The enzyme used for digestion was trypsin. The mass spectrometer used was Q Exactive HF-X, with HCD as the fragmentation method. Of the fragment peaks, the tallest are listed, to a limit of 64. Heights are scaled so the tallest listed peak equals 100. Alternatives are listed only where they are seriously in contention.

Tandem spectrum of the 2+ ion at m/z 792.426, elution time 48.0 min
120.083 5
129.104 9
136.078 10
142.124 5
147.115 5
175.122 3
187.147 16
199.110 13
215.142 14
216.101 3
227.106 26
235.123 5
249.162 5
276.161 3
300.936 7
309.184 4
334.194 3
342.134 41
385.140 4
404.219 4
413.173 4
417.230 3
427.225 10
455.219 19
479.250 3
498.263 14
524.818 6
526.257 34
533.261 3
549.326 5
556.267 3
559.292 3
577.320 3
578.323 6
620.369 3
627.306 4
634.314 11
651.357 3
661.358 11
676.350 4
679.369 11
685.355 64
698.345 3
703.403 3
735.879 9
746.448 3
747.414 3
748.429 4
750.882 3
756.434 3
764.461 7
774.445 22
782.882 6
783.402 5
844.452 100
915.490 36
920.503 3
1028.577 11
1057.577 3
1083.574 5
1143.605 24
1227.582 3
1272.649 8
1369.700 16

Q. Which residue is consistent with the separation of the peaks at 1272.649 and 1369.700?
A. A gap of 97.051 fits proline (P), residue mass 97.053.

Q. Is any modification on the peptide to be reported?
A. Nope.

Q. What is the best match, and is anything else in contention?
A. ITPEDLAPITEQEK (prob. 99%)

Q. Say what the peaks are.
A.
147.12 → y1 +K
276.16 → y2 +E
404.22 → y3 +Q
533.26 → y4 +E
634.31 → y5 +T
844.45 → y7 +PI
915.49 → y8 +A
1028.58 → y9 +L
1143.61 → y10 +D
1272.65 → y11 +E
1369.70 → y12 +P
685.36 → y12^2+
735.88 → y13^2+ +T
215.14 → b2 +IT
556.27 → b5 +PED
129.10 → y1-H2O
676.35 → y12-H2O^2+
187.15 → a2
199.11 → internal-TP
227.11 → internal-PE
342.13 → internal-PED
455.22 → internal-PEDL
526.26 → internal-PEDLA
698.35 → internal-PITEQE

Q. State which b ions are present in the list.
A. b2 and b5.

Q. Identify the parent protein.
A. Penicillin-binding protein 2 (RAK27_06290, A0AAW9K055, Carnobacterium maltaromaticum), residues 161 to 174.